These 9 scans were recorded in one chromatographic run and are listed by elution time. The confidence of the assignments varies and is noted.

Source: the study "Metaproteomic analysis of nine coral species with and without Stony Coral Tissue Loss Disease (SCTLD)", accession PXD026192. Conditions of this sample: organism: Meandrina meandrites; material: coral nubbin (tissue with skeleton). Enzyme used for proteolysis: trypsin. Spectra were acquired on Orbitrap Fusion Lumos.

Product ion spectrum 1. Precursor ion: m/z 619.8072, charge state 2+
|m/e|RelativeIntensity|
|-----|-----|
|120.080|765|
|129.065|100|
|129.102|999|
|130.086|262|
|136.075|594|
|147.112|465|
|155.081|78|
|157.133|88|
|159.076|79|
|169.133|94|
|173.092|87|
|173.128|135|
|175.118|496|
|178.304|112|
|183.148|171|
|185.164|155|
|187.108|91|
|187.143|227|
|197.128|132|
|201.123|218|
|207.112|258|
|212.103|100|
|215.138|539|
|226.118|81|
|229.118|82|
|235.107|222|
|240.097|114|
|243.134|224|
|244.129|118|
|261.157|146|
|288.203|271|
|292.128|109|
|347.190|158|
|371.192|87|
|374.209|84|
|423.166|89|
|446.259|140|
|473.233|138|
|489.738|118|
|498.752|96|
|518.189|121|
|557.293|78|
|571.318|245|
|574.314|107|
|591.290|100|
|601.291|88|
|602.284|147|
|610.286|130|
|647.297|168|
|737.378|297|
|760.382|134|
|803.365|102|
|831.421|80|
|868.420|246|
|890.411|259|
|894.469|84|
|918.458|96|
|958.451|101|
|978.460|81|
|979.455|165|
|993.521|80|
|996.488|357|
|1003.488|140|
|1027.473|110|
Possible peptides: {"ATFSALSSPDNK picked at isotope +1": "99%"}
Formula: C53H84N14O20
Bond coverage: 8 of 11
Ions assigned:
147.112  y1
261.157  y2
473.233  y4
647.297  y6
760.382  y7
831.421  y8
918.458  y9
173.092  b2
129.102  y1-H2O
130.086  y1-NH3
244.129  y2-NH3
155.081  b2-H2O
120.080  imm F

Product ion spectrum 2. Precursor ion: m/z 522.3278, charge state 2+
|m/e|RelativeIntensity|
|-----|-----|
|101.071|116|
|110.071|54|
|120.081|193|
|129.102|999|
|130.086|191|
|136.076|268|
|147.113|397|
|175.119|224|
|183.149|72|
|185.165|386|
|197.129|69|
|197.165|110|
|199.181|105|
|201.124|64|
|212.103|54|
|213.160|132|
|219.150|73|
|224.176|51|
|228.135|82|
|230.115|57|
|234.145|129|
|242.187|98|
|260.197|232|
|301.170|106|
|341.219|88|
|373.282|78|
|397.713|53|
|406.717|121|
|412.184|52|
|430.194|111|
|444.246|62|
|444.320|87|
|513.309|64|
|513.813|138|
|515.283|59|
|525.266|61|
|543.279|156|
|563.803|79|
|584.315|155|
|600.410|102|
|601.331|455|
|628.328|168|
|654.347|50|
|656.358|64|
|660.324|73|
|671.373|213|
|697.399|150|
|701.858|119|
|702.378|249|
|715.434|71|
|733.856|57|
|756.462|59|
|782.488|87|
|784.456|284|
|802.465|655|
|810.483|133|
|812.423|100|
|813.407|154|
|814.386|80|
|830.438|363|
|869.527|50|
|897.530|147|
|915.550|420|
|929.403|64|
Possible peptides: {"KLSDGVAILK": "99%"}
Formula: C47H86N12O14
Bond coverage: 8 of 9
Cleavage: one end was not made by the enzyme
Ions assigned:
147.113  y1
260.197  y2
373.282  y3
444.320  y4
600.410  y6
715.434  y7
802.465  y8
915.550  y9
242.187  b2
444.246  b4
671.373  b7
784.456  b8
129.102  y1-H2O
130.086  y1-NH3
224.176  b2-H2O
654.347  b7-NH3
756.462  a8
513.813  prec-NH3²⁺
228.135  int(GVA)
341.219  int(GVAI)

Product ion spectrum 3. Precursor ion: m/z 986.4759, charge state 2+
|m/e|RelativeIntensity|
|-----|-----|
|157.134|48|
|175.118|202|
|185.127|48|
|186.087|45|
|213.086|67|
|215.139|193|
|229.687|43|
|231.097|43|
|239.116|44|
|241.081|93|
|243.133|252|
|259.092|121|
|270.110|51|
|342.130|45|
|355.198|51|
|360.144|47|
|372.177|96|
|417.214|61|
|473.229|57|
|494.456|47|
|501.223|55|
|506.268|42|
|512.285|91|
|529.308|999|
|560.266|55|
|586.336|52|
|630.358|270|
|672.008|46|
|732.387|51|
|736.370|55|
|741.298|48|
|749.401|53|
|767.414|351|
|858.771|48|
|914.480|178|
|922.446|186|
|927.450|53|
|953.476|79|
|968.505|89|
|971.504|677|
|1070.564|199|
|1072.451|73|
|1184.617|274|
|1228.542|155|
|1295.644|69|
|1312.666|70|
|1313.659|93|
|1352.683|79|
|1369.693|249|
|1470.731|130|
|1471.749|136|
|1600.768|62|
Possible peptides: {"LEEETGQ[Deamidated]NVGFHTPGSLR": "25%", "LEEETGQNVGFHTPGSLR picked at isotope +1": "20%", "something else": "55%"}
Deamidation and a 13C precursor both add about 1 Da.
Ions assigned under the best match:
175.118  y1
529.308  y5
630.358  y6
767.414  y7
914.480  y8
971.504  y9
1070.564  y10
1184.617  y11
1313.659  y12
1471.749  y14
736.370  y14²⁺
1600.768  y15
243.133  b2
372.177  b3
501.223  b4
512.285  y5-NH3
749.401  y7-H2O
1295.644  y12-H2O
1352.683  y13-H2O
215.139  a2
213.086  int(ET-H2O)
231.097  int(ET)
241.081  int(EE-H2O)
259.092  int(EE)
355.198  int(PGSL)

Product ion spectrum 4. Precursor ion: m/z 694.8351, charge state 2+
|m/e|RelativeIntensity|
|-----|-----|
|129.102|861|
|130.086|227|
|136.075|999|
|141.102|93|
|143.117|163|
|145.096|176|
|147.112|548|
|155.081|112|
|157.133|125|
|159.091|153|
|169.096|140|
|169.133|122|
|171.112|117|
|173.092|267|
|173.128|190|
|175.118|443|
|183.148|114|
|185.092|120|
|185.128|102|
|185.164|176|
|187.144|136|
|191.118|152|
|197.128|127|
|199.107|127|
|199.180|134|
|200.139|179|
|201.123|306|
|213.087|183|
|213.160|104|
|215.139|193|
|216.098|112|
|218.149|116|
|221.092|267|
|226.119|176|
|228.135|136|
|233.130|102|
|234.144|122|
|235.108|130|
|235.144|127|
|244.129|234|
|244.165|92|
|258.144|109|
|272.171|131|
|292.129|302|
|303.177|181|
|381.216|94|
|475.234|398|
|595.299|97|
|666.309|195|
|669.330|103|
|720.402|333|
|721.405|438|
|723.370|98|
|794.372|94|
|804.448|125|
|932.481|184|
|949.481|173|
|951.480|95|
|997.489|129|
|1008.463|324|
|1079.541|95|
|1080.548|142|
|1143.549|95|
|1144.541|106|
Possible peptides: {"PPDQIDQVDYAK": "95%"}
Formula: C61H93N15O22
Bond coverage: 7 of 11
Cleavage: one end was not made by the enzyme
Ions assigned:
147.112  y1
218.149  y2
381.216  y3
595.299  y5
723.370  y6
951.480  y8
1079.541  y9
666.309  b6
794.372  b7
1008.463  b9
129.102  y1-H2O
130.086  y1-NH3
200.139  y2-H2O
201.123  y2-NH3
292.129  b3-H2O
136.075  imm Y

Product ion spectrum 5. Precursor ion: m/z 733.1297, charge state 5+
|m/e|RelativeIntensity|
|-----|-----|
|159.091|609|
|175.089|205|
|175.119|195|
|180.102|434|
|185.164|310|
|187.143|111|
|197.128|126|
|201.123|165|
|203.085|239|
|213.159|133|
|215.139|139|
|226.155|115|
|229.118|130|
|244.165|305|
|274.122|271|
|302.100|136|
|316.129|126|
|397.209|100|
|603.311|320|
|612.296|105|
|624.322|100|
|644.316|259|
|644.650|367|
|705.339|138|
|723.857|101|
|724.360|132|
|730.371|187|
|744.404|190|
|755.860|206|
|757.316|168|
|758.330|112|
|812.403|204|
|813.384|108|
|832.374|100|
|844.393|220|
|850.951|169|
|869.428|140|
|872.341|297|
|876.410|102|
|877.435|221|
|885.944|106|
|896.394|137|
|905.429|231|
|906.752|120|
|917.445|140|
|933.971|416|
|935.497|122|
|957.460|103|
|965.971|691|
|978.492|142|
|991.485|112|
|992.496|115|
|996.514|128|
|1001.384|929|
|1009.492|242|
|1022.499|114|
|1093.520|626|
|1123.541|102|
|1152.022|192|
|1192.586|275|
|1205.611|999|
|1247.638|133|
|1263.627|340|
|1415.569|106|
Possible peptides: {"KPDDWDDEIDGEWEPPM[Oxidation]IDNPDYKGEWKPK picked at isotope +1": "90%"}
Formula: C164H230N38O56S
Bond coverage: 10 of 29
Ions assigned:
244.165  y2
744.404  y6
1247.638  y10
624.322  y10²⁺
917.445  y15²⁺
965.971  y16²⁺
644.316  y16³⁺
1123.541  y18²⁺
226.155  b2
757.316  b6
872.341  b7
1001.384  b8
1415.569  b12
933.971  y16-CH4SO²⁺
957.460  y16-NH3²⁺
302.100  int(DGE)
159.091  imm W
644.650  y16³⁺ iso1

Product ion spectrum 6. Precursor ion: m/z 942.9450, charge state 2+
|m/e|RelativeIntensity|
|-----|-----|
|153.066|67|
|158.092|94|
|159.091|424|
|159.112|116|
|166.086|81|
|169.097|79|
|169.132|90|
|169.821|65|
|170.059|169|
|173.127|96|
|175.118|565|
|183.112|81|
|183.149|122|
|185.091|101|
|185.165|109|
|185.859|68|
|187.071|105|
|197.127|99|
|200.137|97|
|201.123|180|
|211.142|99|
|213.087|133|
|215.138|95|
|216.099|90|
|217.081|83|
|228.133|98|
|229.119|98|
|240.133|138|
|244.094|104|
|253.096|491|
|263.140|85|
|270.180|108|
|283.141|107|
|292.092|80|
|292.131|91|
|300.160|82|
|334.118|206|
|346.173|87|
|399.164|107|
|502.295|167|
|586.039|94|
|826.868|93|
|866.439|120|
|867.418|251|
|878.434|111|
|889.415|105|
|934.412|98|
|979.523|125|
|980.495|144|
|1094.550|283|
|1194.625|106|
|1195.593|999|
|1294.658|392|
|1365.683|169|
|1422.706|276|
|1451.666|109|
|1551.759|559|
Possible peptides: {"WM[Oxidation]EGAVTNISYN[Deamidated]VLDR": "75%", "WM[Oxidation]EGAVTN[Deamidated]ISYNVLDR": "20%"}
The doubt is over which residue is modified.
Ions assigned under the best match:
175.118  y1
502.295  y4
867.418  y7
980.495  y8
1094.550  y9
1195.593  y10
1294.658  y11
1365.683  y12
1422.706  y13
1551.759  y14
334.118  b2
158.092  y1-NH3
399.164  b3-CH4SO
934.412  prec-NH3²⁺
173.127  int(VT-CO)
183.112  int(VT-H2O)
187.071  int(EG)
200.137  int(NI-CO)
201.123  int(VT)
216.099  int(TN)
228.133  int(NI)
229.119  int(LD)
159.091  imm W

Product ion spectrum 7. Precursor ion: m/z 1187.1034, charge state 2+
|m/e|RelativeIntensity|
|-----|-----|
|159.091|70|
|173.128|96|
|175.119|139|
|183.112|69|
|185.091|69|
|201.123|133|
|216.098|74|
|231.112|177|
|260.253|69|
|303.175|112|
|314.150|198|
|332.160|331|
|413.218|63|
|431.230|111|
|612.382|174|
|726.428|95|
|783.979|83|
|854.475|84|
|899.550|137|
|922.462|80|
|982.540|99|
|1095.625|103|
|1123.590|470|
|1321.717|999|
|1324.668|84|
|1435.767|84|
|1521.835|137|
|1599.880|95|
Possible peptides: {"LSVEEFM[Oxidation]SLPELQQNPLVQR": "99%"}
Formula: C104H169N27O34S
Bond coverage: 10 of 19
Cleavage: one end was not made by the enzyme
Ions assigned:
175.119  y1
303.175  y2
612.382  y5
726.428  y6
854.475  y7
982.540  y8
1095.625  y9
1321.717  y11
1521.835  y13
201.123  b2
183.112  b2-H2O
173.128  a2

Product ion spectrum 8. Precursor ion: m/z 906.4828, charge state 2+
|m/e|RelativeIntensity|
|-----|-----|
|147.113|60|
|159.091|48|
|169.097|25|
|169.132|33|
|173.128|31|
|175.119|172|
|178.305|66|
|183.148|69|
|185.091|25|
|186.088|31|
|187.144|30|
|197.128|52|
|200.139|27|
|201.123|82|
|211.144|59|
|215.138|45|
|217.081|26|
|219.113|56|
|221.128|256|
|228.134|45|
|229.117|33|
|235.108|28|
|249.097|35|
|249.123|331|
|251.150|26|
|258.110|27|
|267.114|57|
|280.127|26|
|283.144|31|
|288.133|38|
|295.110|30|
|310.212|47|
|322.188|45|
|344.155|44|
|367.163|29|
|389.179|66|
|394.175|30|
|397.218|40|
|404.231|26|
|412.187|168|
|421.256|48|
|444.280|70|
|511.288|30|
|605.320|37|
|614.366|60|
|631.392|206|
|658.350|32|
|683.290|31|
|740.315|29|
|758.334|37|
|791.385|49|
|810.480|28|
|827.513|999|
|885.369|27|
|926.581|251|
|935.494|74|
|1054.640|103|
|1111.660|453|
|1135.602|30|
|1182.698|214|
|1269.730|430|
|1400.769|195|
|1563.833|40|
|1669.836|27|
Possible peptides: no confident match

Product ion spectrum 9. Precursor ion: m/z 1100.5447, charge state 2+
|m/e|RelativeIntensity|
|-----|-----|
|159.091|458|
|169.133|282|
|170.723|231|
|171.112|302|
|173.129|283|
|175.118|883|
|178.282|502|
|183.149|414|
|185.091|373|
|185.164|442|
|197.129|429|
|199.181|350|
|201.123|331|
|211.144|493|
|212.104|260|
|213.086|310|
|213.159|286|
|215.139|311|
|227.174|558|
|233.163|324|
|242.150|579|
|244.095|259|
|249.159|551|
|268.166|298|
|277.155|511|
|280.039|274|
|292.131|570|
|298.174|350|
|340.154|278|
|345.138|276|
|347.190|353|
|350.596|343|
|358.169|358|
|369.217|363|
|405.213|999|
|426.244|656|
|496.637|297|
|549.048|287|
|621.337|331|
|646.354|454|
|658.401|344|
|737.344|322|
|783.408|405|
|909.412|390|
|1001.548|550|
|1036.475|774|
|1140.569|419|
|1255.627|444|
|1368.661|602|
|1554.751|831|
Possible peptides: {"LYQLQGEIDDLEHWIAQ[Deamidated]K": "75%", "something else": "25%"}
Ions assigned:
347.190  y3
783.408  y6
1140.569  y9
1368.661  y11
277.155  b2
405.213  b3
646.354  b5
1554.751  b13
249.159  a2
159.091  imm W